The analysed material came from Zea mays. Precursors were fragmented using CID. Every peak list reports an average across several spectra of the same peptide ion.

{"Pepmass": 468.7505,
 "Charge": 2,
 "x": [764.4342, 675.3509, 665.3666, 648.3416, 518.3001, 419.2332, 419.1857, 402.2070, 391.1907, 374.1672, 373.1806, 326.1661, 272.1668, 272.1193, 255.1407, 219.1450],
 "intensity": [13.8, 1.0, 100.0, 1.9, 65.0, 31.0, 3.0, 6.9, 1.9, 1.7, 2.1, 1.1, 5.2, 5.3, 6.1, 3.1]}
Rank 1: GDVFVFPR - firm
Chemical formula: C45H65N11O11
Calculated monoisotopic mass: 935.4865 Da
Intensity explained: 96%
Order not fixed by the main ion series: G1-D2, P7-R8
Marked peaks: 272.17 (y2), 419.23 (y3), 518.30 (y4), 665.37 (y5), 764.43 (y6), 272.12 (b3), 419.19 (b4), 255.14 (y2-NH3), 402.21 (y3-NH3), 648.34 (y5-NH3), 391.19 (a4)